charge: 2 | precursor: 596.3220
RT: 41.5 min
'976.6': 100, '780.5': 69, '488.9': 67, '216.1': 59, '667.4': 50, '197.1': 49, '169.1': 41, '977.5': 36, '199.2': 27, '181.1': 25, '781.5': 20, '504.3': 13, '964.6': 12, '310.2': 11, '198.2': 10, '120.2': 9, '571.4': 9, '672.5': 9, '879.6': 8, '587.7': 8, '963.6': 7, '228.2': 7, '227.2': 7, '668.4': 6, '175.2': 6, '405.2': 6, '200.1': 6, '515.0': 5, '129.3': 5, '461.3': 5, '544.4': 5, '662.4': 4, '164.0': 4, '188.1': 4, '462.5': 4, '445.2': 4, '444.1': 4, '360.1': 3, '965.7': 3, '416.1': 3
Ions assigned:
* 175.2 = y1+
* 188.1 = a2+
* 199.2 = b2-NH3+
* 216.1 = b2+
* 405.2 = y3+
* 488.9 = y8++
* 504.3 = y4+
* 667.4 = y5+
* 668.4 = y5+ isotope
* 780.5 = y6+
* 781.5 = y6+ isotope
* 879.6 = y7+
* 976.6 = y8+
* 977.5 = y8+ isotope
Rank 1: SQPVIYVTER
Certainty: secure, 99%
Theoretical neutral mass: 1190.6295 Da
Error: -0.1 ppm
Bonds covered: 7 of 9
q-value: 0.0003
Precursor neutral mass: 1190.629 Da
Order not fixed by the main ion series: S1-Q2, T8-E9

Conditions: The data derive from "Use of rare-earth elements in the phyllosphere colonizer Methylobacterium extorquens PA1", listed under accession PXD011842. organism=Methylorubrum extorquens PA1. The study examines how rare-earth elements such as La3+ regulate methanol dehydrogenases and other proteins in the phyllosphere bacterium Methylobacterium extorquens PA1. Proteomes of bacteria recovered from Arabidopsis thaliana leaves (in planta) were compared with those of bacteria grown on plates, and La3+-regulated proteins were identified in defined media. The sample: strain: PA1; material: bacterial cells. For digestion, trypsin was used. Spectra were recorded on Orbitrap Fusion using HCD fragmentation. Fragments were measured at unit resolution, so match them within 0.5 m/z.